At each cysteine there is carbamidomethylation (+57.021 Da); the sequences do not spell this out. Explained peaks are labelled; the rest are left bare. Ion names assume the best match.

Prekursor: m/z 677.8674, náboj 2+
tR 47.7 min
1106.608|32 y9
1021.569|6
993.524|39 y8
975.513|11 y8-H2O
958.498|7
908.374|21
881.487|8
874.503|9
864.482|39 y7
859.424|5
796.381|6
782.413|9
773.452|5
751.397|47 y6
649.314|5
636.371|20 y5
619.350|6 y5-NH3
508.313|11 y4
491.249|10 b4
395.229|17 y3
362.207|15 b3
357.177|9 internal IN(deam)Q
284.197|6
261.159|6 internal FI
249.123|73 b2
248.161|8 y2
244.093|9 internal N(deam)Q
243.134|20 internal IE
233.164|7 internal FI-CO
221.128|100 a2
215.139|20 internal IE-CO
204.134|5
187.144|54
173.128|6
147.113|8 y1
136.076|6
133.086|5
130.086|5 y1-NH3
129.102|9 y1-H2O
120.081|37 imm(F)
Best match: TFIEIN(deam)QIFTK
Probability: 0.98
Mods: deamidation on N6
Chemical formula: C64H99N13O19
Explained intensity: 77%
Cleavages seen: 9 of 10
Species: Homo sapiens
Order taken from the database: T1-F2

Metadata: The sample comes from Homo sapiens. Proteins were digested with trypsin. The experiment used HCD for fragmentation.